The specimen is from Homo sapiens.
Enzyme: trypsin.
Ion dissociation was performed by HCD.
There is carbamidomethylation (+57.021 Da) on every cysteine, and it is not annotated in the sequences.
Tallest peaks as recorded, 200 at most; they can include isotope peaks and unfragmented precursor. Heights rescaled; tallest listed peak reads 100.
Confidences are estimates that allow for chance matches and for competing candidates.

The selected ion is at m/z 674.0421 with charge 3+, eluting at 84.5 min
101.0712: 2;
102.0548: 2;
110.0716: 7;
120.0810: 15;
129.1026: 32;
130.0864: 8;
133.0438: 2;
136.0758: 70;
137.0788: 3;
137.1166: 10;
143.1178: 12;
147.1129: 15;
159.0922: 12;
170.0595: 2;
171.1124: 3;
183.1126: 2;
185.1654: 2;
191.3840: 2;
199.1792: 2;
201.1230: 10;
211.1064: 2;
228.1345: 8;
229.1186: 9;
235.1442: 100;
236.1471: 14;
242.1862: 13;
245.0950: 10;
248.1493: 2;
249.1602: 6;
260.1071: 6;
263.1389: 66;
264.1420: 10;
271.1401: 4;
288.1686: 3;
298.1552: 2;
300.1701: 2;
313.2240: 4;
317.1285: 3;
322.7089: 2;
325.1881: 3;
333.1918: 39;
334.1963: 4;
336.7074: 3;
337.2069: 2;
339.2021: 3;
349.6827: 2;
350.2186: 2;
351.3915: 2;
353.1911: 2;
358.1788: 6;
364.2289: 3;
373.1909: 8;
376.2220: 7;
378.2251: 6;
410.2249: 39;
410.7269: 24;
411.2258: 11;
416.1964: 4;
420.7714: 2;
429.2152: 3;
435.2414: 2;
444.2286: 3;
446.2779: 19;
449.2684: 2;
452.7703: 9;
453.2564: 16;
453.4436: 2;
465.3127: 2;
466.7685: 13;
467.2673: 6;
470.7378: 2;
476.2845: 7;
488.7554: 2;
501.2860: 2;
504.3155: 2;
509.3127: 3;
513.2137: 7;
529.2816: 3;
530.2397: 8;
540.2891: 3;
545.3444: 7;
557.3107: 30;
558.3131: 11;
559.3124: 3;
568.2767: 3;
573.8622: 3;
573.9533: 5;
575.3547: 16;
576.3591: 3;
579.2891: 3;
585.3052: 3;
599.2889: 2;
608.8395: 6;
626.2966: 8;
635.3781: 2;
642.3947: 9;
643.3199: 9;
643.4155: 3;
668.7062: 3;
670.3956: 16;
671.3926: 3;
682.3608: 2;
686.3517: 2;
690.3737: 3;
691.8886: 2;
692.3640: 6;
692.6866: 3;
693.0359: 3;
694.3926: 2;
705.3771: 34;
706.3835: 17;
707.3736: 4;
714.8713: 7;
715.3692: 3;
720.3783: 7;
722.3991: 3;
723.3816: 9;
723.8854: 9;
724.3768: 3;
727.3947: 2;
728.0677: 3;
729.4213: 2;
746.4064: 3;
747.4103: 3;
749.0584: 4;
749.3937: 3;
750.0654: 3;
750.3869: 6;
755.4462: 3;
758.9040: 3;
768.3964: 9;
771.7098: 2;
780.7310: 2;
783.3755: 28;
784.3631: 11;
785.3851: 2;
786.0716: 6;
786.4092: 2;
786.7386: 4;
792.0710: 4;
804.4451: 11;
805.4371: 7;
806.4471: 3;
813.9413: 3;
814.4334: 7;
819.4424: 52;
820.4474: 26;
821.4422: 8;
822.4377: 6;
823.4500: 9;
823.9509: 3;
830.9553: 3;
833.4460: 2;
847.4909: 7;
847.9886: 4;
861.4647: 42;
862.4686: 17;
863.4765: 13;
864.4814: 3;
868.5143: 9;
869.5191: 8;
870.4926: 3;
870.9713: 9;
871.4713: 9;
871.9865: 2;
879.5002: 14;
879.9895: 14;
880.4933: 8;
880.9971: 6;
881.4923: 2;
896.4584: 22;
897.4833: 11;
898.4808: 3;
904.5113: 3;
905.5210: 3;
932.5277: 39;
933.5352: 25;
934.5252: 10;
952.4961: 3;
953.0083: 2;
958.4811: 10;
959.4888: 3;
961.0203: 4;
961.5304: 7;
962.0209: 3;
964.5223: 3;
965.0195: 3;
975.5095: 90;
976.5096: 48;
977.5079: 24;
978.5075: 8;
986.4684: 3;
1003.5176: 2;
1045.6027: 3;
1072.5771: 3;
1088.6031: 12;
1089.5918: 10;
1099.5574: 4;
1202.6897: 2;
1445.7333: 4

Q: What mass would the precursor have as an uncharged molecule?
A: A neutral mass of 2019.104 Da follows from (m/z − 1.00728) × 3.

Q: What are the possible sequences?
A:
1. VYLKAPM(ox)ILNGVCVIWK - 0.99

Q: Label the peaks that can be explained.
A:
mz,ion
147.1129,y_1+
333.1918,y_2+
446.2779,y_3+
545.3444,y_4+
705.3771,y_5+
353.1911,y_5++
804.4451,y_6+
861.4647,y_7+
975.5095,y_8+
1088.6031,y_9+
723.3816,y_12++
758.9040,y_13++
879.5002,y_15++
961.0203,y_16++
263.1389,b_2+
376.2220,b_3+
504.3155,b_4+
575.3547,b_5+
336.7074,b_6++
819.4424,b_7+
410.2249,b_7++
932.5277,b_8+
466.7685,b_8++
1045.6027,b_9+
608.8395,b_11++
129.1026,y_1-H2O+
130.0864,y_1-NH3+
958.4811,y_8-NH3+
714.8713,y_12-NH3++
750.3869,y_13-NH3++
814.4334,y_14-NH3++
847.4909,y_15-CH4SO++
870.9713,y_15-NH3++
755.4462,b_7-CH4SO+
235.1442,a_2+
228.1345,int(LN)
242.1862,int(LK)
245.0950,int(PM(ox))
260.1071,int(VC)
271.1401,int(NGV)
300.1701,int(IW)
313.2240,int(LKA)
317.1285,int(GVC)
358.1788,int(PM(ox)I)
373.1909,int(CVI)
416.1964,int(GVCV)
429.2152,int(APM(ox)I)
444.2286,int(KAPM(ox))
476.2845,int(YLKA)
585.3052,int(PM(ox)ILN)
133.0438,immonium C(cam)
136.0758,immonium Y
159.0922,immonium W
137.0788,immonium Y M+1
236.1471,a_2+ M+1
264.1420,b_2+ M+1
334.1963,y_2+ M+1
410.7269,b_7++ M+1
411.2258,b_7++ M+2
467.2673,b_8++ M+1
576.3591,b_5+ M+1
706.3835,y_5+ M+1
715.3692,y_12-NH3++ M+1
723.8854,y_12++ M+1
820.4474,b_7+ M+1
847.9886,y_15-CH4SO++ M+1
862.4686,y_7+ M+1
863.4765,y_7+ M+2
864.4814,y_7+ M+3
871.4713,y_15-NH3++ M+1
933.5352,b_8+ M+1
959.4888,y_8-NH3+ M+1
961.5304,y_16++ M+1
976.5096,y_8+ M+1
977.5079,y_8+ M+2
978.5075,y_8+ M+3

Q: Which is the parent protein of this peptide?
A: Core-binding factor subunit beta (CBFB, Q13951), residues 95 to 111.